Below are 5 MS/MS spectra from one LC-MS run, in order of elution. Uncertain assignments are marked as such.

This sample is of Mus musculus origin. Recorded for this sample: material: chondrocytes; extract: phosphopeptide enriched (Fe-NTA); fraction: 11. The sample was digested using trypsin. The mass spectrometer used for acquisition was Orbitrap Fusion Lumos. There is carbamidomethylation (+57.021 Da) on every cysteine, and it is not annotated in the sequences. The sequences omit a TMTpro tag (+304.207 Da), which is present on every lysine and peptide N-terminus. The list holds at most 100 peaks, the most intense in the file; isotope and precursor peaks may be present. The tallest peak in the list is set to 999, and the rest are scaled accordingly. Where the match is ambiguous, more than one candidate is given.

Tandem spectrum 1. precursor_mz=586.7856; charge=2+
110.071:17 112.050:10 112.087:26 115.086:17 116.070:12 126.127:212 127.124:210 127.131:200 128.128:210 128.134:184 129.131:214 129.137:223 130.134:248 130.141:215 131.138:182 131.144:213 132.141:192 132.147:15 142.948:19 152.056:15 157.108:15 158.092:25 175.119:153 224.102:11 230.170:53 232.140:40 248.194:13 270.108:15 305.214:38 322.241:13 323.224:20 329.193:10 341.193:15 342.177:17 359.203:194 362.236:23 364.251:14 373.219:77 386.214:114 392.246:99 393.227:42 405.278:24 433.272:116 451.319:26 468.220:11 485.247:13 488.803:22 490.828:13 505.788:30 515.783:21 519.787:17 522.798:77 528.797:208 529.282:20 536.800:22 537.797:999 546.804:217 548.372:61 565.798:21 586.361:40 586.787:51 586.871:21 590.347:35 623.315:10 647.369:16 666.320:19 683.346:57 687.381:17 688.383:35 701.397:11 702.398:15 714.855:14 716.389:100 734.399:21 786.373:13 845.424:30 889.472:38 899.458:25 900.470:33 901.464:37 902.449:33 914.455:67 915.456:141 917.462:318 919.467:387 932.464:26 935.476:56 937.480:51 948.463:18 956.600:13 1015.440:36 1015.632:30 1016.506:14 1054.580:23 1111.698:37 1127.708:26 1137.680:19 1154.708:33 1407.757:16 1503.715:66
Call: SPTGS[+79.9663]PSR
Confidence: 85%
Other contenders: SPTGSPS[+79.9663]R (10%)
The fragments leave the site open.
PTMs: phosphorylation on S5; Error: +0.6 ppm; Protein match: B-cell CLL/lymphoma 9-like protein (Bcl9l, Q67FY2)
Assignments, assuming the first: [(175.119, "y1"), (359.203, "y3"), (392.246, "b1"), (590.347, "b3"), (647.369, "b4"), (157.108, "y1-H2O"), (158.092, "y1-NH3"), (341.193, "y3-H2O"), (342.177, "y3-NH3"), (485.247, "y5-H3PO4"), (683.346, "y7-H3PO4"), (716.389, "b5-H3PO4"), (900.470, "b7-H3PO4"), (364.251, "a1"), (537.797, "precursor-H3PO4^2"), (586.787, "precursor^2"), (112.087, "imm. R-NH3"), (305.214, "whole tag"), (126.127, "reporter"), (127.124, "reporter"), (127.131, "reporter"), (128.128, "reporter"), (128.134, "reporter"), (129.131, "reporter"), (129.137, "reporter"), (130.134, "reporter"), (130.141, "reporter"), (131.138, "reporter"), (131.144, "reporter"), (132.141, "reporter"), (132.147, "reporter")]

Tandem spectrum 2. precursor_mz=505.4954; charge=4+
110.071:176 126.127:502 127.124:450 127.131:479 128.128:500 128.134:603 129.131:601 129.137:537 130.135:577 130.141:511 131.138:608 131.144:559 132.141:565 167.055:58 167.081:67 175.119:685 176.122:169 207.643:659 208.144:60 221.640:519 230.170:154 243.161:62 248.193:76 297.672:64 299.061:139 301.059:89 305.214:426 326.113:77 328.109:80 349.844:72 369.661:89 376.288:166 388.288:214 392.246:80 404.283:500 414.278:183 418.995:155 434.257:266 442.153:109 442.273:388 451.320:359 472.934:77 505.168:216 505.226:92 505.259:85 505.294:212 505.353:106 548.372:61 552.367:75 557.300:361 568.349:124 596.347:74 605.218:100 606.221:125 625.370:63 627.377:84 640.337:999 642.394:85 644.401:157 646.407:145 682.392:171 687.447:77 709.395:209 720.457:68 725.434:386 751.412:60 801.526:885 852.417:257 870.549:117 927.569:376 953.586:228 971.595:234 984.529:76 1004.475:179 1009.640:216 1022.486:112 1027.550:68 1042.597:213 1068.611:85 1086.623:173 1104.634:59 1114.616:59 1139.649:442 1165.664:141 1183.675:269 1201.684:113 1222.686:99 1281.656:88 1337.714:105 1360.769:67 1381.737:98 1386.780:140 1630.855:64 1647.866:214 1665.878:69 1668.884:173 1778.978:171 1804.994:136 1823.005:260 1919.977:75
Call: HDT[+79.9663]PDTS[+79.9663]PPRK
Confidence: 95%
Other contenders: none in contention
PTMs: phosphorylation on T3 and phosphorylation on S7; Error: +0.2 ppm; Protein match: BUD13 homolog (Bud13, Q8R149)
Assignments: [(451.320, "y1"), (801.526, "y4"), (1281.656, "y8"), (442.273, "b1"), (221.640, "b1^2"), (557.300, "b2"), (369.661, "b3^2"), (687.447, "y3-NH3"), (870.549, "y5-H3PO4"), (971.595, "y6-H3PO4"), (1086.623, "y7-H3PO4"), (1183.675, "y8-H3PO4"), (640.337, "b3-H3PO4"), (852.417, "b5-H3PO4"), (414.278, "a1"), (110.071, "imm. H"), (305.214, "whole tag"), (126.127, "reporter"), (127.124, "reporter"), (127.131, "reporter"), (128.128, "reporter"), (128.134, "reporter"), (129.131, "reporter"), (129.137, "reporter"), (130.135, "reporter"), (130.141, "reporter"), (131.138, "reporter"), (131.144, "reporter"), (132.141, "reporter")]

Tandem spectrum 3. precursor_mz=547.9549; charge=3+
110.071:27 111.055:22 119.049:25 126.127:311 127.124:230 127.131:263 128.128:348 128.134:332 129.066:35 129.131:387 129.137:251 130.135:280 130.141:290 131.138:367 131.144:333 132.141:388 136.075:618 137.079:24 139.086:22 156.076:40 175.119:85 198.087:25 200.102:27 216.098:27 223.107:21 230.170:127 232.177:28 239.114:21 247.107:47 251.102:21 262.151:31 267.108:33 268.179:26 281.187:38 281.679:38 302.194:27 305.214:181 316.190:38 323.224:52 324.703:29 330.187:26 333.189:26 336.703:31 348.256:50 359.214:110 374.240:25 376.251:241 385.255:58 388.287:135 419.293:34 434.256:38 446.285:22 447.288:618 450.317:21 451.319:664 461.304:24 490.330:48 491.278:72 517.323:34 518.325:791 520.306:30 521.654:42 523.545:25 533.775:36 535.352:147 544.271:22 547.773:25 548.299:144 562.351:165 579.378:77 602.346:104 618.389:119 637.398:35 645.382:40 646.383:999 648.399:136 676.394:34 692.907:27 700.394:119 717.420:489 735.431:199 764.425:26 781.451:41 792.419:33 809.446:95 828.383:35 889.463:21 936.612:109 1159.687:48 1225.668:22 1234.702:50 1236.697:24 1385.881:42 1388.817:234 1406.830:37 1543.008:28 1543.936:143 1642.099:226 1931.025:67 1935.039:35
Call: AAAQYSS[+79.9663]QK
Confidence: 95%
Other contenders: none in contention
PTMs: phosphorylation on S7; Error: +0.5 ppm; Protein match: Plakophilin-2 (Pkp2, Q9CQ73)
Assignments: [(451.319, "y1"), (579.378, "y2"), (376.251, "b1"), (447.288, "b2"), (518.325, "b3"), (646.383, "b4"), (809.446, "b5"), (562.351, "y2-NH3"), (281.679, "y2-NH3^2"), (648.399, "y3-H3PO4"), (324.703, "y3-H3PO4^2"), (735.431, "y4-H3PO4"), (792.419, "b5-NH3"), (348.256, "a1"), (419.293, "a2"), (490.330, "a3"), (618.389, "a4"), (781.451, "a5"), (200.102, "int AQ"), (223.107, "int YS-CO"), (251.102, "int YS"), (136.075, "imm. Y"), (305.214, "whole tag"), (126.127, "reporter"), (127.124, "reporter"), (127.131, "reporter"), (128.128, "reporter"), (128.134, "reporter"), (129.131, "reporter"), (129.137, "reporter"), (130.135, "reporter"), (130.141, "reporter"), (131.138, "reporter"), (131.144, "reporter"), (132.141, "reporter"), (137.079, "imm. Y isotope")]

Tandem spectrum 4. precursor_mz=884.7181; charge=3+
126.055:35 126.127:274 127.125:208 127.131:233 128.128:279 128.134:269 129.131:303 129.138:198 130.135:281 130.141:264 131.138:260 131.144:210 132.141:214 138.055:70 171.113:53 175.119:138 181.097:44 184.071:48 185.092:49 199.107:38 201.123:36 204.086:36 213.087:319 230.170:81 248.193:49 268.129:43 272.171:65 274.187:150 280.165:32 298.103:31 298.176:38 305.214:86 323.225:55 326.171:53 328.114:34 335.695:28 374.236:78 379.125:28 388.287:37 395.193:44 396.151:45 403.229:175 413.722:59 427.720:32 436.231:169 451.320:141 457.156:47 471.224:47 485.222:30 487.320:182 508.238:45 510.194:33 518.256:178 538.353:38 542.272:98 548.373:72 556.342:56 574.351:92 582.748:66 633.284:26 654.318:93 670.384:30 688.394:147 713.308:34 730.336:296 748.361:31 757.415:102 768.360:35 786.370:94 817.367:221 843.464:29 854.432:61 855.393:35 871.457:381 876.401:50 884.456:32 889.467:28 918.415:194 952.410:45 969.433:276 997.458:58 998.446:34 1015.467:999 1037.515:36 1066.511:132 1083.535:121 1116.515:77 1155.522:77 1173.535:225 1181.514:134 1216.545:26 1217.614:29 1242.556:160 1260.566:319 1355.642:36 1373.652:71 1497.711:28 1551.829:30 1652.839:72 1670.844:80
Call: S[+79.9663]LSNS[+79.9663]NPDISGTPTSPDDEVR
Confidence: 99%
Other contenders: none in contention
PTMs: phosphorylation on S1 and phosphorylation on S5; Error: -0.0 ppm; Protein match: Dedicator of cytokinesis protein 7 (Dock7, Q8R1A4)
Assignments: [(175.119, "y1"), (274.187, "y2"), (403.229, "y3"), (518.256, "y4"), (633.284, "y5"), (730.336, "y6"), (817.367, "y7"), (918.415, "y8"), (1015.467, "y9"), (508.238, "y9^2"), (1116.515, "y10"), (1173.535, "y11"), (1260.566, "y12"), (1373.652, "y13"), (786.370, "b4"), (713.308, "y6-NH3"), (997.458, "y9-H2O"), (998.446, "y9-NH3"), (1155.522, "y11-H2O"), (1242.556, "y12-H2O"), (1355.642, "y13-H2O"), (487.320, "b2-H3PO4"), (574.351, "b3-H3PO4"), (654.318, "b3-H2O"), (688.394, "b4-H3PO4"), (768.360, "b4-H2O"), (855.393, "b5-H3PO4"), (969.433, "b6-H3PO4"), (1181.514, "b8-H3PO4"), (171.113, "int TP-CO"), (181.097, "int TP-H2O"), (185.092, "int SP"), (199.107, "int TP"), (201.123, "int LS"), (213.087, "int PD"), (326.171, "int PDI"), (328.114, "int PDD"), (457.156, "int PDDE"), (305.214, "whole tag"), (126.127, "reporter"), (127.125, "reporter"), (127.131, "reporter"), (128.128, "reporter"), (128.134, "reporter"), (129.131, "reporter"), (129.138, "reporter"), (130.135, "reporter"), (130.141, "reporter"), (131.138, "reporter"), (131.144, "reporter"), (132.141, "reporter")]

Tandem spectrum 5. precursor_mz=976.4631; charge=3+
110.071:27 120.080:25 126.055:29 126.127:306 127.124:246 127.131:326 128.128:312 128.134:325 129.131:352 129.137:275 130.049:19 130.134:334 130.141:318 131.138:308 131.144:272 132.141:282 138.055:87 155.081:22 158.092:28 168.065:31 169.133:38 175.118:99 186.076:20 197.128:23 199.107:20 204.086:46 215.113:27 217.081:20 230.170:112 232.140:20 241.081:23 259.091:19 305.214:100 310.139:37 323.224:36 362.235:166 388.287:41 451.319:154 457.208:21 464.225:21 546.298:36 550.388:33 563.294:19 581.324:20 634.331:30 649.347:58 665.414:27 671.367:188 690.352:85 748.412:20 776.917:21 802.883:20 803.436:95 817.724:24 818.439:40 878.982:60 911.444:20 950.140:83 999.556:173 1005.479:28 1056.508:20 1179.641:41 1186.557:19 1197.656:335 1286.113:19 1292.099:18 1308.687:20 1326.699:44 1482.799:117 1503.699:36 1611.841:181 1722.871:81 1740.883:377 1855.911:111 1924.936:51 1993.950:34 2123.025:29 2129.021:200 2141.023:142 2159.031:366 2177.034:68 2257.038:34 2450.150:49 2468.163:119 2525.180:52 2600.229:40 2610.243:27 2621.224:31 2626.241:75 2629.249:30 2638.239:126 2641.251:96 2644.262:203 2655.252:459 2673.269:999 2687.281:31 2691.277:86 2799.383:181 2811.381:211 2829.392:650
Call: GPPDFS[+79.9663]SDEEREPTPVLGSGASVGR
Confidence: 65%
Other contenders: GPPDFSS[+79.9663]DEEREPTPVLGSGASVGR (35%)
The fragments leave the site open.
Protein match: Lamina-associated polypeptide 2, isoforms alpha/zeta (Tmpo, Q61033)
Assignments, assuming the first: [(175.118, "y1"), (232.140, "y2"), (546.298, "y6"), (690.352, "y8"), (803.436, "y9"), (999.556, "y11"), (1197.656, "y13"), (1326.699, "y14"), (1482.799, "y15"), (1611.841, "y16"), (1740.883, "y17"), (1855.911, "y18"), (362.235, "b1"), (671.367, "b4"), (818.439, "b5"), (158.092, "y1-NH3"), (215.113, "y2-NH3"), (1179.641, "y13-H2O"), (1308.687, "y14-H2O"), (1722.871, "y17-H2O"), (1924.936, "y19-H2O"), (2159.031, "y21-H3PO4"), (2468.163, "y24-H3PO4"), (1503.699, "b11-H3PO4"), (169.133, "int PV-CO"), (197.128, "int PV"), (199.107, "int PT"), (241.081, "int EE-H2O"), (259.091, "int EE"), (310.139, "int PPD"), (457.208, "int PPDF"), (120.080, "imm. F"), (305.214, "whole tag"), (126.127, "reporter"), (127.124, "reporter"), (127.131, "reporter"), (128.128, "reporter"), (128.134, "reporter"), (129.131, "reporter"), (129.137, "reporter"), (130.134, "reporter"), (130.141, "reporter"), (131.138, "reporter"), (131.144, "reporter"), (132.141, "reporter")]